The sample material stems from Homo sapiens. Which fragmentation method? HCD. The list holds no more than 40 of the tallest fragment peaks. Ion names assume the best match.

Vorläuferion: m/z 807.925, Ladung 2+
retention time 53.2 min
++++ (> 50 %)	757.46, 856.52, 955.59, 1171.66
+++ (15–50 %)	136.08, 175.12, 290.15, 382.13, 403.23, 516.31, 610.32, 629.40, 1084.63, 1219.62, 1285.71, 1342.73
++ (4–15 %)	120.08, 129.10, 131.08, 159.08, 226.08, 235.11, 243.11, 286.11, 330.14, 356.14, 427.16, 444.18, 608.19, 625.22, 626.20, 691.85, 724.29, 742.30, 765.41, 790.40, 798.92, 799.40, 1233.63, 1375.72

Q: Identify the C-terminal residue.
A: R (arginine).

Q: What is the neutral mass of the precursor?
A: 1613.835 Da, found by subtracting 1.00728 from the m/z and multiplying the difference by 2.

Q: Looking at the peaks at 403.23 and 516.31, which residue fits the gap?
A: Peak-to-peak difference 113.08; matches leucine or isoleucine (L/I), residue mass 113.08.

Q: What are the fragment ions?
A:
856.52,y7
757.46,y6
955.59,y8
1171.66,y10
1084.63,y9
516.31,y4
403.23,y3
629.40,y5
1342.73,y12
290.15,y2
175.12,y1
1285.71,y11
159.08,b2
427.16,b5-NH3
742.30,b8-NH3
131.08,a2
330.14,b4
286.11,int NGN
444.18,b5
243.11,int ANG
798.92,parent-H2O(2+)

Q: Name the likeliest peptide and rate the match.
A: SANGNSEVVQLLLDR (99%)

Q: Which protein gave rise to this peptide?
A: POTE ankyrin domain family member B2 (POTEB2, H3BUK9), residues 144 to 158; the same sequence is also encoded elsewhere (other genes: 4).